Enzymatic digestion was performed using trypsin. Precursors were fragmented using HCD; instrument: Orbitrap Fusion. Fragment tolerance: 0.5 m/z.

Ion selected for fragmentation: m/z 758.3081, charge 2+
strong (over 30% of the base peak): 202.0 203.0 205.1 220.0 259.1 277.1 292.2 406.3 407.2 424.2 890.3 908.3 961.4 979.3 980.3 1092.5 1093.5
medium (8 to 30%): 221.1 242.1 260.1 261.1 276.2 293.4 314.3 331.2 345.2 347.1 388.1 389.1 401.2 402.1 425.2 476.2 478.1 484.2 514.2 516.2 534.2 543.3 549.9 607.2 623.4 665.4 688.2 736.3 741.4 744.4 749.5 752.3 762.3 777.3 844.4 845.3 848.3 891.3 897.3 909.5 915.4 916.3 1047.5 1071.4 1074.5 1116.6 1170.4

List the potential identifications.
AM[Oxidation]GAMEEGDAIFGSN
Confidence: 85%
Other possibilities: AMGAM[Oxidation]EEGDAIFGSN (confidence 10%)

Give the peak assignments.
203.0 [y2-NH3]; 220.0 [y2]; 276.2 [b3]; 277.1 [y3]; 347.1 [b4]; 424.2 [y4]; 425.2 [y4 13C]; 478.1 [b5]; 607.2 [b6]; 736.3 [b7]; 749.5 [p-H2O 2+]; 762.3 [y8-H2O]; 908.3 [b9]; 961.4 [b10-H2O]; 979.3 [b10]; 980.3 [b10 13C]; 1074.5 [b11-H2O]; 1092.5 [b11]; 1093.5 [b11 13C]